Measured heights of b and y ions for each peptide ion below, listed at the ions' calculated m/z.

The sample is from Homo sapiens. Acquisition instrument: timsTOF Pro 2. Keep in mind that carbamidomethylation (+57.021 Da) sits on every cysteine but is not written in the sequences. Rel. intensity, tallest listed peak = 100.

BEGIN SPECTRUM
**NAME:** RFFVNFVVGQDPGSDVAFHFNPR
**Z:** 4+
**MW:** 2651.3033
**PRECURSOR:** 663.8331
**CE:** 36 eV
451.25|45 [b3]
455.75|50 [b7^2+]
533.28|36 [y4]
551.78|56 [y9^2+]
623.80|66 [y11^2+]
664.36|84 [b5]
670.34|39 [y5]
672.33|90 [y12^2+]
811.42|38 [b6]
817.41|48 [y6]
822.38|100 [y15^2+]
871.92|44 [y16^2+]
888.45|14 [y7]
910.49|25 [b7]
987.52|55 [y8]
994.98|57 [y18^2+]
1009.56|24 [b8]
1060.52|14 [b19^2+]
1102.54|35 [y9]
1189.57|31 [y10]
1309.67|44 [b11]
1343.65|27 [y12]
END SPECTRUM

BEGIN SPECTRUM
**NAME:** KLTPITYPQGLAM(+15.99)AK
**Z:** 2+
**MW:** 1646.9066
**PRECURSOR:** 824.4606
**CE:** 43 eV
343.23|67 [b3]
436.22|42 [y4]
553.37|99 [b5]
654.42|36 [b6]
817.48|100 [b7]
831.44|66 [y8]
994.50|54 [y9]
1095.55|46 [y10]
1212.70|54 [b11]
1305.69|34 [y12]
END SPECTRUM

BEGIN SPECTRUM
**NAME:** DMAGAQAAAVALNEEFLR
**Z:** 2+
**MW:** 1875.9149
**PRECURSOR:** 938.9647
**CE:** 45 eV
247.07|64 [b2]
318.11|71 [b3]
375.13|81 [b4]
435.27|64 [y3]
446.17|56 [b5]
564.31|73 [y4]
574.23|51 [b6]
645.27|100 [b7]
693.36|67 [y5]
716.30|80 [b8]
787.34|67 [b9]
807.40|65 [y6]
886.41|82 [b10]
920.48|86 [y7]
957.45|31 [b11]
991.52|73 [y8]
1070.53|55 [b12]
1090.59|96 [y9]
1161.63|50 [y10]
1232.66|26 [y11]
1303.70|34 [y12]
1313.62|40 [b14]
1431.76|28 [y13]
END SPECTRUM

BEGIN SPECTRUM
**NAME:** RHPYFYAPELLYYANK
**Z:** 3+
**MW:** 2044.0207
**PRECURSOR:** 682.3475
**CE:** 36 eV
261.16|8 [y2]
277.65|3 [b4^2+]
294.17|2 [b2]
329.66|3 [y5^2+]
332.19|13 [y3]
351.18|3 [b5^2+]
386.21|2 [y6^2+]
391.22|3 [b3]
432.71|25 [b6^2+]
442.75|1 [y7^2+]
468.23|20 [b7^2+]
495.26|32 [y4]
516.76|6 [b8^2+]
554.28|36 [b4]
555.80|67 [y9^2+]
581.28|10 [b9^2+]
591.31|4 [y10^2+]
637.82|4 [b10^2+]
658.32|54 [y5]
694.36|4 [b11^2+]
701.35|100 [b5]
771.40|41 [y6]
775.89|3 [b12^2+]
857.42|3 [b13^2+]
864.42|51 [b6]
876.44|1 [y14^2+]
884.49|36 [y7]
892.94|2 [b14^2+]
935.45|100 [b7]
1013.53|23 [y8]
1032.51|1 [b8]
1110.58|61 [y9]
1161.55|10 [b9]
1181.62|7 [y10]
1274.63|9 [b10]
1344.68|2 [y11]
1387.72|2 [b11]
1491.75|2 [y12]
1550.78|1 [b12]
END SPECTRUM

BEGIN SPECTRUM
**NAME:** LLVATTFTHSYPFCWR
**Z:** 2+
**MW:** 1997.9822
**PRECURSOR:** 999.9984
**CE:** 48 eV
326.24|76 [b3]
397.28|100 [b4]
599.38|48 [b6]
668.30|77 [y4]
746.44|65 [b7]
765.35|36 [y5]
847.49|63 [b8]
928.41|24 [y6]
984.55|24 [b9]
1015.45|50 [y7]
1071.58|70 [b10]
1152.50|32 [y8]
1234.65|47 [b11]
1253.55|59 [y9]
1400.62|30 [y10]
1501.67|25 [y11]
END SPECTRUM